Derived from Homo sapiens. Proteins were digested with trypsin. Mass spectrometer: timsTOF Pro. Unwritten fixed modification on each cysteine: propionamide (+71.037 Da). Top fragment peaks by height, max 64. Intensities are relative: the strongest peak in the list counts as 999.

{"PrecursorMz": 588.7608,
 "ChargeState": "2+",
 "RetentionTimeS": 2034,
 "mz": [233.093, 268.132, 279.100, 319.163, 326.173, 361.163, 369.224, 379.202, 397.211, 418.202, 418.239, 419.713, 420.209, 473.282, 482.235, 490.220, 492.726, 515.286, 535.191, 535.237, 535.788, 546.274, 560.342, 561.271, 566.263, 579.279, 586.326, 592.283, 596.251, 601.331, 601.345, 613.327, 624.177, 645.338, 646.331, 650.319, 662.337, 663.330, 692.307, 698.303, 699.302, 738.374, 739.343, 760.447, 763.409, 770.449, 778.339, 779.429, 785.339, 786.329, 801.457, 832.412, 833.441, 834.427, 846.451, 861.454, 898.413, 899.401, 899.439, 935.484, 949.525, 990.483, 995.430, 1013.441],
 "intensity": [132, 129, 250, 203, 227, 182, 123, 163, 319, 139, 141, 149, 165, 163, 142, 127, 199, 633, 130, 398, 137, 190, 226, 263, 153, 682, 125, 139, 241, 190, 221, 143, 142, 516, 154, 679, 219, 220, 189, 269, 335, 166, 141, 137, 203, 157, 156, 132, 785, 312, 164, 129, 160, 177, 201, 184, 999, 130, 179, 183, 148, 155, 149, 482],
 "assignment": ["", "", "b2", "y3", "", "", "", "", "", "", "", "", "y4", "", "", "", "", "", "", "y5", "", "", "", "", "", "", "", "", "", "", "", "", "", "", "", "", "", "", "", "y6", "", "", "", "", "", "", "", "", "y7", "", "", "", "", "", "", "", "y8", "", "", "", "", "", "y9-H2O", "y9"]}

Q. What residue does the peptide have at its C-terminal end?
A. Lysine, i.e. K.

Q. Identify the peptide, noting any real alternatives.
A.
1) YDLSYDTGDK [very strong]